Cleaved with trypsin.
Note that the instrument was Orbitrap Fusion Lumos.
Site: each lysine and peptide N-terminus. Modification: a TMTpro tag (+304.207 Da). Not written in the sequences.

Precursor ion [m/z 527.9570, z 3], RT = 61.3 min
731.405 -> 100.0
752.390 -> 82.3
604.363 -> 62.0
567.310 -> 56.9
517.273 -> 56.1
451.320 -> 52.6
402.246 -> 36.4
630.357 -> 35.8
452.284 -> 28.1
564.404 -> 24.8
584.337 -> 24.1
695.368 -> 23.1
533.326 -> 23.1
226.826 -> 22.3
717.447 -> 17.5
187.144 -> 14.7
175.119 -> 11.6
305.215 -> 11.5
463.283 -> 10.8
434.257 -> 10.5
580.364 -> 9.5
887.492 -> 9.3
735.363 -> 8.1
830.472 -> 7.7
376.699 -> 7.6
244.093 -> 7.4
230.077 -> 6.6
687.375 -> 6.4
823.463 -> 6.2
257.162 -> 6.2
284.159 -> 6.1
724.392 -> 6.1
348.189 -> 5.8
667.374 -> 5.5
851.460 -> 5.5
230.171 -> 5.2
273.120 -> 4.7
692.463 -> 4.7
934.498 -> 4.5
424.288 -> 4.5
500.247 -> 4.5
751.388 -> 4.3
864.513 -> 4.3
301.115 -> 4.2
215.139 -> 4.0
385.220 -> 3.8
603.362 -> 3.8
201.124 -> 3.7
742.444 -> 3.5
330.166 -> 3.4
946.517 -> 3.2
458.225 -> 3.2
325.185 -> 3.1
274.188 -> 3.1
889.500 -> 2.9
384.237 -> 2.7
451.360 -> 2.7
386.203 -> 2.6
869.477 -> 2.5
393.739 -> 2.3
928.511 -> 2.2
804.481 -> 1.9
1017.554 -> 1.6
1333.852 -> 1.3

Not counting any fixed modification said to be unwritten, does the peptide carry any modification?
No, nothing to report.

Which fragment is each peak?
y1 175.119, internal TI-CO 187.144, internal VT 201.124, internal TI 215.139, internal DQ 244.093, y2-NH3 257.162, y2 274.188, internal DQG 301.115, cleaved tag 305.215, internal TID 330.166, y3-H2O 384.237, y3-NH3 385.220, internal QGVT 386.203, y3 402.246, a1 424.288, b1 452.284, internal TIDQ 458.225, y4-NH3 500.247, y4 517.273, b2 567.310, y5 630.357, a3 667.374, b3 695.368, a4 724.392, y6 731.405, b4-NH3 735.363, b4 752.390, a5 823.463, y7 830.472, b5 851.460, y8-H2O 869.477, y8 887.492, b6-H2O 934.498

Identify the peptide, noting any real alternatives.
FDQGVTIDQVR - firm